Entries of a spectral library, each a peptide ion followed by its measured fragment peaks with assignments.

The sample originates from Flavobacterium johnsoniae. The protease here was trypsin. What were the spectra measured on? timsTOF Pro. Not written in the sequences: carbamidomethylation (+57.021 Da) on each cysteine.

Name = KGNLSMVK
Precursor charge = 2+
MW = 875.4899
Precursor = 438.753
# M/Z	I(rel)	Ion
315.17	6	internal NLS
354.18	7
377.21	7	y3
396.23	6	b4-NH3
428.20	5
454.27	5
456.26	6
464.25	13	y4
465.25	19
482.27	13	b5-H2O
483.26	26	b5-NH3
485.23	11
486.21	5
489.20	16
500.28	22	b5
501.27	12
513.23	5
538.29	7
555.32	12
577.33	6	y5
578.29	8
585.29	13
596.28	13
603.32	6	a6
613.32	20	b6-H2O
614.29	11	b6-NH3
631.32	46	b6
650.30	5
673.29	5
674.36	7	y6-NH3
691.38	23	y6
702.38	16
704.41	6
712.38	5	b7-H2O
730.39	20	b7
748.40	100	y7
841.47	9
859.46	25
876.50	57	precursor
935.37	6
Match confidence: firm, 99%

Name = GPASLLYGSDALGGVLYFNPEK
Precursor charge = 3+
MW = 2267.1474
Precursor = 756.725
# M/Z	I(rel)	Ion
373.21	35	y3
398.23	18
469.24	8	y4-H2O
487.26	20	y4
516.75	18
533.79	8	y9^2
539.32	42	b6
569.25	9
607.27	9
619.27	9
634.32	87	y5
651.83	9
670.84	10
685.26	8
702.25	8
702.37	9
751.37	8
751.46	10
797.38	100	y6
798.40	19
808.94	10
831.41	13
834.40	11
878.50	8
902.46	8
910.47	64	y7
912.48	22
961.46	16	b10
1014.49	13	b11-H2O
1032.50	49	b11
1046.57	10
1048.55	18	y9-H2O
1066.59	17
1098.51	8
1123.58	64	y10
1141.52	10
1202.60	9	b13
1259.63	15	b14
1332.64	8
1341.69	10
Match confidence: firm, 99%